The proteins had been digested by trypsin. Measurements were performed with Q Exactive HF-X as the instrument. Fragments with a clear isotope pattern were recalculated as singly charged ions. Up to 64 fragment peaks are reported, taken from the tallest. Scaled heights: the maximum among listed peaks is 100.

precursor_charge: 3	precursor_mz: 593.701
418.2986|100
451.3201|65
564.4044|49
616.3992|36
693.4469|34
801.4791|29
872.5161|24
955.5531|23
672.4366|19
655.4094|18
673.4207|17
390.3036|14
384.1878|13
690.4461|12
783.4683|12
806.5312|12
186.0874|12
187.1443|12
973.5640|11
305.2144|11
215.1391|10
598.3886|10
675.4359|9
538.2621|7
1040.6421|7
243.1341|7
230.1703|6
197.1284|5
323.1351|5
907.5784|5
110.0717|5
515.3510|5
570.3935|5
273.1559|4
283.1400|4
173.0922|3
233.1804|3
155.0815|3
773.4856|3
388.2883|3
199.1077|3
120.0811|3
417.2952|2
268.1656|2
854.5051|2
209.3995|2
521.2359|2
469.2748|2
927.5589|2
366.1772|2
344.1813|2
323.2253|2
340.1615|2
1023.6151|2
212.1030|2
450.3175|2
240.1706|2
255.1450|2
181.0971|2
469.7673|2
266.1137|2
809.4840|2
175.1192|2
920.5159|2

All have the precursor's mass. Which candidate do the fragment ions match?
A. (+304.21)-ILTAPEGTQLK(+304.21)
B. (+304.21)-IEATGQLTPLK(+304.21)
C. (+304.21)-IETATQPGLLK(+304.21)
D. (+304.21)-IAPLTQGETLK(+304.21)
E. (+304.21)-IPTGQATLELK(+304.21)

E ((+304.21)-IPTGQATLELK(+304.21)). Matches (b and y ions) = 3 for A, 3 for B, 3 for C, 3 for D and 12 for E.

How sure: 99%
Annotation:
y1: 451.32
y2: 564.40
y3: 693.45
y4: 806.53
y5: 907.58
b1: 418.30
b2: 515.35
b3: 616.40
b4: 673.42
b5: 801.48
b6: 872.52
b7: 973.56
y3-H2O: 675.44
b3-H2O: 598.39
b4-H2O: 655.41
b5-H2O: 783.47
b6-H2O: 854.51
b7-H2O: 955.55
a1: 390.30
a5: 773.49
int. AT-H2O: 155.08
int. AT: 173.09
int. PT-H2O: 181.10
int. GQ: 186.09
int. TL-CO: 187.14
int. TL-H2O: 197.13
int. PT: 199.11
int. TL: 215.14
int. LE: 243.13
int. TLE: 344.18
int. PTGQ: 384.19
tag ion: 305.21